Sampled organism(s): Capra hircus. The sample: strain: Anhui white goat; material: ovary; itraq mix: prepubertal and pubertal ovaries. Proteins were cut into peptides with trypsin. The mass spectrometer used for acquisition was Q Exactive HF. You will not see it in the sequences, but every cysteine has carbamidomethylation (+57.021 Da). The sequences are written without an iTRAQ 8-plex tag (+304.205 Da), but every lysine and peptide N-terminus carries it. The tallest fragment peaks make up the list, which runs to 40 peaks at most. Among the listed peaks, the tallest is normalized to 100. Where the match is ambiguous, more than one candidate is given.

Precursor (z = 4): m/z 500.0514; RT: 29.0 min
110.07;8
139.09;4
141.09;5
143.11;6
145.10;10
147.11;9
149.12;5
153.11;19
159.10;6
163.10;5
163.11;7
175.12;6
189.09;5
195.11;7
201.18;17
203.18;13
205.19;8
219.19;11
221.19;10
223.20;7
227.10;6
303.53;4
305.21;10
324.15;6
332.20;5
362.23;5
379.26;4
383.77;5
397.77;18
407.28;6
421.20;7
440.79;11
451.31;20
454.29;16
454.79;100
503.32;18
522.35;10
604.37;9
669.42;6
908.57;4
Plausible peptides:
* GKNPPPEFAK, 99%
PTMs: only the fixed ones; Elemental formula: C71[13C]21H149N22[15N]3O23; Monoisotopic mass: 1996.1874 Da; Precursor error: -5.4 ppm; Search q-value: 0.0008; Precursor neutral mass: 1996.176 Da
Peaks accounted for: 451.31 = y1+ | 522.35 = y2+ | 669.42 = y3+ | 362.23 = b1+ | 397.77 = b2++ | 908.57 = b3+ | 454.79 = b3++ | 503.32 = b4++ | 195.11 = PP internal | 324.15 = PPE internal | 421.20 = PPPE internal | 305.21 = intact tag